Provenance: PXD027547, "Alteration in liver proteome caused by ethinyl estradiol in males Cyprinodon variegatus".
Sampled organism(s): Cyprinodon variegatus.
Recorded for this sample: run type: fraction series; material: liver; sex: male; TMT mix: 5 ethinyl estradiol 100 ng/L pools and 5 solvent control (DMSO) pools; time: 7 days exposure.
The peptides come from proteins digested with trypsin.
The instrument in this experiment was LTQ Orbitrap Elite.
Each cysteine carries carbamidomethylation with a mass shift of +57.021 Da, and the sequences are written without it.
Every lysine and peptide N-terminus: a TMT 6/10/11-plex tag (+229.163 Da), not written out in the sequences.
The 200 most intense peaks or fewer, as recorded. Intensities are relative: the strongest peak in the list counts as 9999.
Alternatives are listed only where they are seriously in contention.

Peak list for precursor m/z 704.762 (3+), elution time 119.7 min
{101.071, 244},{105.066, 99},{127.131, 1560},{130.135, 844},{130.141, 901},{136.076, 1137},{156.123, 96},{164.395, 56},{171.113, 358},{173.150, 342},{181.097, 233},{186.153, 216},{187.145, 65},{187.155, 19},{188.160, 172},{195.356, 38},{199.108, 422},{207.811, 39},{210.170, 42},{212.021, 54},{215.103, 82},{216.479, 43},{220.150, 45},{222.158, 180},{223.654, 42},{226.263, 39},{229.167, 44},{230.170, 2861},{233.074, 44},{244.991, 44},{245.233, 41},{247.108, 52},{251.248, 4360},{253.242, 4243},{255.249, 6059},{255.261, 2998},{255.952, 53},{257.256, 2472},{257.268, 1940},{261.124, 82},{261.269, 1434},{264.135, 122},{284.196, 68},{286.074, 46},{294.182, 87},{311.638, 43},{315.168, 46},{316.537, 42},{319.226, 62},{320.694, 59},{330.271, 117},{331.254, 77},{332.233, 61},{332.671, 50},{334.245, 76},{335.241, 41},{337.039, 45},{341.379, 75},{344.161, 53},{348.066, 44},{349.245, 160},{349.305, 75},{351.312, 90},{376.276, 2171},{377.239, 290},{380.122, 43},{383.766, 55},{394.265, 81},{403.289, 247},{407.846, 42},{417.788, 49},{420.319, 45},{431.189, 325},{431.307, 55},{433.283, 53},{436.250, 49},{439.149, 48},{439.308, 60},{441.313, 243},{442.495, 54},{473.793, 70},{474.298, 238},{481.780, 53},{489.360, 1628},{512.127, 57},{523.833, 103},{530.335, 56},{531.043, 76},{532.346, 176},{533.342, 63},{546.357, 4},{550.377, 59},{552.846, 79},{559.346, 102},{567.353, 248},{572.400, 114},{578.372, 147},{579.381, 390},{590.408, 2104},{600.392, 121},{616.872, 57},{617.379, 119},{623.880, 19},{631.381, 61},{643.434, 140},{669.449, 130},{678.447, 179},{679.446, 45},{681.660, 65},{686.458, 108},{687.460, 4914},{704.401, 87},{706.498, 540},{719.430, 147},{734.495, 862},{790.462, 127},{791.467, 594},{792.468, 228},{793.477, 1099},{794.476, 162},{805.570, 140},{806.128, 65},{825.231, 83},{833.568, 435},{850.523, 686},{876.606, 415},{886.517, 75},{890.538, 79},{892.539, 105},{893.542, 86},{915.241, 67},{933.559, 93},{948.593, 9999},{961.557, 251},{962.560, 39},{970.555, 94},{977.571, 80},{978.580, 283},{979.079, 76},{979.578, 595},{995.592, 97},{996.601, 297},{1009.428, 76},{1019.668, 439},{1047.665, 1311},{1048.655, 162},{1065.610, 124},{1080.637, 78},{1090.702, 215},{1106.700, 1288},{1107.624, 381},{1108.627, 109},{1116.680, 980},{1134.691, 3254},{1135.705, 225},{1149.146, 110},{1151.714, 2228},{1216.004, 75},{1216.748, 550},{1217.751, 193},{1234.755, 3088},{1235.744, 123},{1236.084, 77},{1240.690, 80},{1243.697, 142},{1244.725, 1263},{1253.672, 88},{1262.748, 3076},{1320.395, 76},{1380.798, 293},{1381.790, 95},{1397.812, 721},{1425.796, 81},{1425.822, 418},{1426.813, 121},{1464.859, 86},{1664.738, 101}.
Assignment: FKVDVSQYPTIK
Certainty: 99%
Modified residues: only the fixed ones
Molecular formula: C91[13C]12H165N18[15N]3O25
Theoretical neutral mass: 2111.2599 Da
Share of listed intensity explained: 53%
Bonds covered: 11 of 11
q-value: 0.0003
Protein: Maleylacetoacetate isomerase (A0A3Q2EJS9)
Location: 176-187
Measured neutral mass: 2111.264 Da
Fragment annotation: 101.07: imm Q, 127.13: reporter, 130.14: reporter, 130.14: reporter, 136.08: imm Y, 171.11: internal PT-CO, 181.10: internal PT-H2O, 199.11: internal PT, 215.10: internal VD, 230.17: intact tag, 261.12: internal YP, 315.17: internal VSQ, 349.25: a1, 376.28: y1, 377.24: b1, 489.36: y2, 572.40: y3-H2O, 590.41: y3, 669.45: y4-H2O, 687.46: y4, 706.50: a2, 734.50: b2, 805.57: a3, 833.57: b3, 850.52: y5, 948.59: b4, 961.56: y6-NH3, 962.56: y6-NH3 iso1, 978.58: y6, 1019.67: a5, 1047.67: b5, 1065.61: y7, 1106.70: a6, 1116.68: b6-H2O, 1134.69: b6, 1234.76: a7, 1262.75: b7, 1397.81: a8, 1425.82: b8, 1426.81: b8 iso1